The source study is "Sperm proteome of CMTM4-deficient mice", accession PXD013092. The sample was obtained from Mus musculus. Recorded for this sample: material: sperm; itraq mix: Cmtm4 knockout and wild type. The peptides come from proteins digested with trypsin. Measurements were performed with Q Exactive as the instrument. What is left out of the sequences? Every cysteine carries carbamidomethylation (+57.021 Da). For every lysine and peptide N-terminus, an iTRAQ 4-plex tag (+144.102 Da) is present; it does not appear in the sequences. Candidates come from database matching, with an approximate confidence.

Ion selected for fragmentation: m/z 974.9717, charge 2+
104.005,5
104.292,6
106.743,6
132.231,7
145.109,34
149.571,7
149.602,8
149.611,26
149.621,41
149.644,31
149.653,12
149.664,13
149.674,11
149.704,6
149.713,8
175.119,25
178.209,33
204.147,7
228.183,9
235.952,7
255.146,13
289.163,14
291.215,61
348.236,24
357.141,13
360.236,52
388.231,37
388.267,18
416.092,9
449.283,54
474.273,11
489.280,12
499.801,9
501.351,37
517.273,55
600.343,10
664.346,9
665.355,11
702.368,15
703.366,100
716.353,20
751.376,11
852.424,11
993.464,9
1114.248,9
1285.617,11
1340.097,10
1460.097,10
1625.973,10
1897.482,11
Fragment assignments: y1 +K at 291.22, y2 +G at 348.24, y3 +T at 449.28, y5 +TD at 665.36, b2 +SG at 289.16, b3 +V at 388.23, b4 +E at 517.27, b5 +F at 664.35, b6 +S at 751.38, b7 +T at 852.42, y9-NH3 at 993.46, a1 at 204.15, a3 at 360.24, a4 at 489.28, intact tag at 145.11
Match: SGVEFSTSGSSNTDTGK (almost certain, 99%)
PTMs: only the fixed ones
Chemical formula: C74[13C]6H129N21[15N]2O33
Bonds covered: 10 of 16
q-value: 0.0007
Protein's organism: Mus musculus
Stretches of unproven order: S1-G2, S8-N12, T13-D14